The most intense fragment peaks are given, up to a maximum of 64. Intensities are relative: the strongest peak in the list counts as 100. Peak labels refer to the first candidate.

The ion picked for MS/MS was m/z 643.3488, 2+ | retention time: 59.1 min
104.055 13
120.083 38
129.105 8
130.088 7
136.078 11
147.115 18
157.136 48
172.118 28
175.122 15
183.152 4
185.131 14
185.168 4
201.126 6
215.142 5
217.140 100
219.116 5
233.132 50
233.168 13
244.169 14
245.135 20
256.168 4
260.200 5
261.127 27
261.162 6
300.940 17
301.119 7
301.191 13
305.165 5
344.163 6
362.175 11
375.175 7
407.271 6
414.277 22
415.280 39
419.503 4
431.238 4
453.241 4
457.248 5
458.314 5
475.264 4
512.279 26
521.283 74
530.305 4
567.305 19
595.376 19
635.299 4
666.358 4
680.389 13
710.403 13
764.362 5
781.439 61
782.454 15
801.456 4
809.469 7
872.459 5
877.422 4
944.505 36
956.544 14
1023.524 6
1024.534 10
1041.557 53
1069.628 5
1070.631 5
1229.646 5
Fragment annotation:
- y1, 147.115
- y2, 260.200
- y3, 407.271
- y4, 567.305
- y5, 680.389
- y6, 781.439
- y7, 944.505
- y8, 1041.557
- y8(2+), 521.283
- b2, 245.135
- y1-H2O, 129.105
- y1-NH3, 130.088
- y8-NH3, 1024.534
- y8-H2O(2+), 512.279
- a2, 217.140
- int TI, 215.142
- int PY-CO, 233.132
- int FL-CO, 233.168
- int PY, 261.127
- int FL, 261.162
- int PYT-H2O, 344.163
- int PYT, 362.175
- int TIC(+57.02), 375.175
- int LPYT, 475.264
- int PYTIC(+57.02), 635.299
- imm(M), 104.055
- imm(F), 120.083
- imm(Y), 136.078
Leading candidate: MLPYTIC(+57.02)FLK (prob. 99%)
Mods: carbamidomethylation on C7
Molecular formula: C61H96N12O14S2
Monoisotopic mass: 1284.6610 Da
Precursor mass error: +17.1 ppm
Share of listed intensity explained: 63%
Cleavages seen: 8 of 9
Protein match: 8-oxo-dGTP diphosphatase (BTBSAS_10069, A0A1D2LEI1)
Position in protein: 1-10
Species: Brochothrix thermosphacta
Order not fixed by the main ion series: M1-L2

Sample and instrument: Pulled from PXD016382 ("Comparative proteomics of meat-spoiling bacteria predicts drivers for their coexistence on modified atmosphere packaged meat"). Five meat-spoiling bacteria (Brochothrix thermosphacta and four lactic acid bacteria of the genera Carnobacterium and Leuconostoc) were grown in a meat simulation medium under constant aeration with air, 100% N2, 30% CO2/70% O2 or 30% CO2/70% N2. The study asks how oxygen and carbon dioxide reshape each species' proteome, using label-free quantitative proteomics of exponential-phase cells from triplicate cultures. Experimental condition: material: bacterial cells; medium: meat simulation medium; time: exponential growth phase. enzyme=trypsin. Fragmentation was carried out by HCD, with Q Exactive HF-X as the instrument.